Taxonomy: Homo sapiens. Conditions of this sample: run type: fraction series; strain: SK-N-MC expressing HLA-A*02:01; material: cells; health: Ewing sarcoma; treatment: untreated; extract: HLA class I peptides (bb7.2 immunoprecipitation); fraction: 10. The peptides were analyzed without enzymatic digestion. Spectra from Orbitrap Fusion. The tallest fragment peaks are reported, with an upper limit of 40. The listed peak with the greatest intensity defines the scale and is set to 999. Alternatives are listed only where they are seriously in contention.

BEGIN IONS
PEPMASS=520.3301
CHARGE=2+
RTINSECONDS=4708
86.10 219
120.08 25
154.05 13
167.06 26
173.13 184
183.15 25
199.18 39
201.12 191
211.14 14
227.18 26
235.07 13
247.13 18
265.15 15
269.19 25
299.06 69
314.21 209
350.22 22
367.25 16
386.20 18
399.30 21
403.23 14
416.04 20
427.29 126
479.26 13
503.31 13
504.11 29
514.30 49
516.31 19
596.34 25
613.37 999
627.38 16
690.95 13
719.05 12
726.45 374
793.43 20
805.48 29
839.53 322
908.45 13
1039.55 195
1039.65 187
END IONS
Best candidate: SLIIPLREV 0.99
Precursor mass error: +1.8 ppm | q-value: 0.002 | Protein's organism: Homo sapiens | Measured neutral mass: 1038.646 Da | Order not shown by the fragments: S1-L2, E8-V9
Interpreted peaks:
ion	m/z
imm(L/I)	86.10
a2	173.13
IP-CO internal	183.15
LI-CO internal	199.18
b2	201.12
IP internal	211.14
LI internal	227.18
y2	247.13
b3	314.21
PLR internal	367.25
y3-NH3	386.20
a4	399.30
y3	403.23
b4	427.29
y4	516.31
y5-NH3	596.34
y5	613.37
y6	726.45
y7	839.53
precursor	1039.65